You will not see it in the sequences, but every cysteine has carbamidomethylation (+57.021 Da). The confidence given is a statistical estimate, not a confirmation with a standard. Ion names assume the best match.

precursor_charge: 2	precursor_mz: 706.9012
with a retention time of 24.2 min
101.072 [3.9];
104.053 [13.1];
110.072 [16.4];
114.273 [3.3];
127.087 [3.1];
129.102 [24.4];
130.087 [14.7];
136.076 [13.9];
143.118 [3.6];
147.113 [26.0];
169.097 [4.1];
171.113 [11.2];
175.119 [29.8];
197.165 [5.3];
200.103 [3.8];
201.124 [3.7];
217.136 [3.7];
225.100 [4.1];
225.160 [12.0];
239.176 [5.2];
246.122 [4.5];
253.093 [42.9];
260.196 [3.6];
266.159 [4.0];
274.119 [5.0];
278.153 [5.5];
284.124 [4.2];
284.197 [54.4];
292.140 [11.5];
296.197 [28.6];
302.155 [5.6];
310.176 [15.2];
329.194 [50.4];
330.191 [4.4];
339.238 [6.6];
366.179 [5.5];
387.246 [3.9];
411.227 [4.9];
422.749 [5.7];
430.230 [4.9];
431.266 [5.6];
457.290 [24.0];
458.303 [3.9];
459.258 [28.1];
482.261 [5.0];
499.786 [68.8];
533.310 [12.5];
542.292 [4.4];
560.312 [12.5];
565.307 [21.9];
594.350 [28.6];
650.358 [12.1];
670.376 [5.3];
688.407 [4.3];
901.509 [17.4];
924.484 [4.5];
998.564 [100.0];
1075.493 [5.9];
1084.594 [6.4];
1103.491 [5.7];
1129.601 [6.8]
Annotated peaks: y1 = 175.119, y3 = 329.194, y4 = 457.290, y5 = 594.350, y7^2 = 422.749, y8 = 901.509, y9 = 998.564, y9^2 = 499.786, y10 = 1129.601, y10^2 = 565.307, y12^2 = 650.358, b2 = 171.113, b3 = 284.197, a2 = 143.118, int(PGH) = 292.140, int(GIM) = 302.155, int(PGHIHK) = 670.376, imm(M) = 104.053, imm(H) = 110.072
Proposed peptide: IGIMPGHIHKPGR
Match probability: 99%
Mods: none | Molecular formula: C63H105N21O14S | Theoretical neutral mass: 1411.7871 Da | Precursor error: +0.6 ppm | Explained intensity: 57% | Backbone bonds with an ion: 10 of 12 | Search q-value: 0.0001 | Protein's organism: Myxococcus xanthus | Measured neutral mass: 1411.788 Da | Order not shown by the fragments: H7-I8, P11-G12

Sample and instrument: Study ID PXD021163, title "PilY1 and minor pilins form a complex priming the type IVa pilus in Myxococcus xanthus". The sample was taken from Myxococcus xanthus DK 1622. The proteins underwent trypsin digestion. Acquisition instrument: Q Exactive.